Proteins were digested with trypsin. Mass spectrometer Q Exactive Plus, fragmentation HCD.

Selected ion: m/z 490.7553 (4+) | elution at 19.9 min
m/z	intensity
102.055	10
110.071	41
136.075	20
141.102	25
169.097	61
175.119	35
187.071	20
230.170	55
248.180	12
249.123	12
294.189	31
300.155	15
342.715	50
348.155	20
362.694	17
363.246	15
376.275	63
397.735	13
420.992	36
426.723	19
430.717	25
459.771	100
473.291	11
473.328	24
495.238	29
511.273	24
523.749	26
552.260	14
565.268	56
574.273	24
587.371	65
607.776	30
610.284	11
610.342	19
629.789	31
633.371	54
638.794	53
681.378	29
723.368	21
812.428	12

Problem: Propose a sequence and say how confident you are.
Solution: [+229.1629]-C[+57.0215]GYLHEGTEPPNK[+229.1629] (prob. 99%)

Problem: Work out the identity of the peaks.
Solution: 376.275 = y1 +K[+229.1629] | 587.371 = y3 +PN | 294.189 = y3^2 | 342.715 = y4^2 +P | 610.284 = b3 +[+229.1629]-C[+57.0215]GY | 723.368 = b4 +L | 430.717 = b5^2 +H | 495.238 = b6^2 +E | 523.749 = b7^2 +G | 574.273 = b8^2 +T | 638.794 = b9^2 +E | 473.291 = y2-17 | 565.268 = b8-18^2 | 629.789 = b9-18^2 | 187.071 = internal EG | 102.055 = E immonium | 110.071 = H immonium | 136.075 = Y immonium | 230.170 = tag ion

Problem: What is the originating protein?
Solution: Rubrerythrin (DQK91_18450, A0A6P1ZBI9), residues 164 to 176.

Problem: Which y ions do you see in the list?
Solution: y1, y3 and y4.

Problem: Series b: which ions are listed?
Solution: b3, b4, b5, b6, b7, b8 and b9.